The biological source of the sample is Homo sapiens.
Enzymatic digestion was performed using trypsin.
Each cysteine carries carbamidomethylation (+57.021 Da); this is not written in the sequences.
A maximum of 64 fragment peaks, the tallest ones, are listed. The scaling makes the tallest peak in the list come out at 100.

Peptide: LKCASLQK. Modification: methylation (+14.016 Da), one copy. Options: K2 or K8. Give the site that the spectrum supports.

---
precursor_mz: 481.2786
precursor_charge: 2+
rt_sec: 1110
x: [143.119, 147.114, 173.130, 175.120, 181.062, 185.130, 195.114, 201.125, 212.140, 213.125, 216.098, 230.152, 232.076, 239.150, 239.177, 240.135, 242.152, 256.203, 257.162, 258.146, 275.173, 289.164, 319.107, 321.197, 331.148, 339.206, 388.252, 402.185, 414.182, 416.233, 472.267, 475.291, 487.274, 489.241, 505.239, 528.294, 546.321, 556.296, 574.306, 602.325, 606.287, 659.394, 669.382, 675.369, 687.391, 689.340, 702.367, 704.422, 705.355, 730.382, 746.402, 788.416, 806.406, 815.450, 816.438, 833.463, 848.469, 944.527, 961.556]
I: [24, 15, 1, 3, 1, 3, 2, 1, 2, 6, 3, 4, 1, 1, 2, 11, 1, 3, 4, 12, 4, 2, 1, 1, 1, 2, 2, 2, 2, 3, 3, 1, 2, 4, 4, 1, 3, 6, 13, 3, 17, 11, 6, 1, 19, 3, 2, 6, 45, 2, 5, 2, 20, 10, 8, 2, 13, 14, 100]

Judged by y1 at 147.114, b5 at 574.306 and b6 at 687.391, the fit is to K2 and not to K8. K2 bears the modification, and the peptide is LK[+14.0157]CASLQK.

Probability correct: 90%
What each peak is:
147.114: y1
239.177: b2-17
256.203: b2
257.162: y2-18
258.146: y2-17
275.173: y2
319.107: CAS internal
388.252: y3
416.233: b3
475.291: y4
487.274: b4
546.321: y5
556.296: b5-18
574.306: b5
659.394: a6
669.382: b6-18
687.391: b6
689.340: y6-17
815.450: b7
848.469: y7
961.556: parent